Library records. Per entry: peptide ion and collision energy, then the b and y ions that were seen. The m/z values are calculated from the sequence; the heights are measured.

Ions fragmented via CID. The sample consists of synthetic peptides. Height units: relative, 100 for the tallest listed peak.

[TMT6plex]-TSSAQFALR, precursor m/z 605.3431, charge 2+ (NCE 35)
175.119 14 y1
288.203 7 y2
331.218 20 b1
359.240 6 y3
418.250 13 b2
505.282 16 b3
506.309 13 y4
576.319 31 b4
634.367 22 y5
704.378 100 b5
705.404 35 y6
792.436 26 y7
851.446 47 b6
879.468 70 y8
922.483 100 b7
1035.567 64 b8

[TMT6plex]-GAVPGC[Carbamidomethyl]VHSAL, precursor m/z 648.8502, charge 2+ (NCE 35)
287.192 1 b1
343.668 5 y6^2
358.229 5 b2
372.179 1 y7^2
427.230 16 y4
457.297 30 b3
470.239 2 y9^2
504.268 67 b8^2
505.758 14 y10^2
526.298 8 y5
547.784 100 b9^2
554.350 8 b4
583.303 98 b10^2
611.371 13 b5
686.329 4 y6
743.350 2 y7
771.402 14 b6
840.403 20 y8
870.471 40 b7
939.472 4 y9
1007.529 4 b8
1010.509 1 y10

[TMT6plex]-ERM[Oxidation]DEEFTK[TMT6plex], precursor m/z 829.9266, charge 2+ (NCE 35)
376.276 40 y1
624.392 40 y3
642.292 40 b8^2
650.824 40 y8^2
753.434 40 y4
777.376 100 b4
882.477 100 y5

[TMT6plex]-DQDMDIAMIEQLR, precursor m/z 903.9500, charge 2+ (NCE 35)
288.203 1 y2
345.197 24 b1
416.262 16 y3
430.737 2 y7^2
473.256 12 b2
487.279 2 y8^2
544.792 2 y9^2
545.304 8 y4
588.283 99 b3
658.388 10 y5
719.323 10 b4
731.855 2 y12^2
789.429 15 y6
834.350 100 b5
860.466 24 y7
947.434 20 b6
973.550 86 y8
1018.471 23 b7
1088.577 14 y9
1149.512 21 b8
1219.617 70 y10
1262.596 17 b9
1334.644 11 y11
1391.638 18 b10
1462.703 12 y12
1519.697 5 b11
1632.781 9 b12

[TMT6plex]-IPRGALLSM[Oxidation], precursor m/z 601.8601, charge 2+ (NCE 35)
253.085 13 y2
327.218 2 b4^2
343.254 58 b1
362.737 3 b5^2
366.169 3 y3
419.279 6 b6^2
475.821 30 b7^2
479.253 3 y4
519.337 64 b8^2
596.408 27 b3
653.430 2 b4
724.467 2 b5
837.551 10 b6
860.466 100 y8
950.635 24 b7
1037.667 11 b8

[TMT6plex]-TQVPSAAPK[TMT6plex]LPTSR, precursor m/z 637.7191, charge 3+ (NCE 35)
287.171 3 y5^2
331.218 8 b1
363.199 3 y3
459.276 31 b2
460.251 20 y4
514.327 45 y7^2
549.845 22 y8^2
558.345 56 b3
573.336 10 y5
585.364 9 y9^2
628.880 2 y10^2
655.398 3 b4
669.911 21 b9^2
677.406 100 y11^2
726.453 52 b10^2
742.430 7 b5
774.979 1 b11^2
790.970 12 y13^2
813.467 16 b6
825.503 7 b12^2
869.019 20 b13^2
884.504 24 b7
930.593 2 y6
1027.646 27 y7
1098.683 4 y8
1169.720 1 y9
1256.752 1 y10
1353.805 15 y11

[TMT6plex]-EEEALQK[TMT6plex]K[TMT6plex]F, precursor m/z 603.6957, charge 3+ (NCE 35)
359.213 29 b1
440.805 29 y3^2
488.255 43 b2
504.834 43 y4^2
523.344 43 y2
561.376 36 y5^2
596.895 64 y6^2
617.298 57 b3
643.871 50 b7^2
661.416 43 y7^2
688.335 36 b4
725.937 100 y8^2
801.419 29 b5
880.602 14 y3
929.478 14 b6

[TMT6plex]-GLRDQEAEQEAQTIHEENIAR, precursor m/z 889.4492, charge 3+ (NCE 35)
287.192 3 b1
301.666 2 y5^2
336.206 8 b4^2
359.240 2 y3
400.276 5 b2
434.717 12 y7^2
464.756 7 b6^2
473.283 12 y4
491.259 4 y8^2
500.275 6 b7^2
541.783 6 y9^2
556.377 4 b3
564.796 21 b8^2
602.326 21 y5
605.812 2 y10^2
628.825 21 b9^2
641.331 10 y11^2
671.404 14 b4
693.347 47 b10^2
705.852 3 y12^2
728.865 39 b11^2
731.368 29 y6
792.894 57 b12^2
799.462 3 b5
834.403 62 y14^2
843.418 43 b13^2
868.427 100 y7
869.921 49 y15^2
899.960 10 b14^2
928.505 5 b6
968.490 29 b15^2
981.511 22 y8
998.472 5 y17^2
999.542 7 b7
1033.011 20 b16^2
1082.559 29 y9
1097.532 7 b17^2
1128.585 12 b8
1154.554 10 b18^2
1190.578 1 y20^2
1210.617 15 y10
1246.614 24 b20^2
1256.643 23 b9
1281.655 16 y11
1385.686 8 b10
1410.697 5 y12
1456.723 6 b11
1538.756 2 y13
1584.781 4 b12
1738.835 2 y15
1798.913 4 b14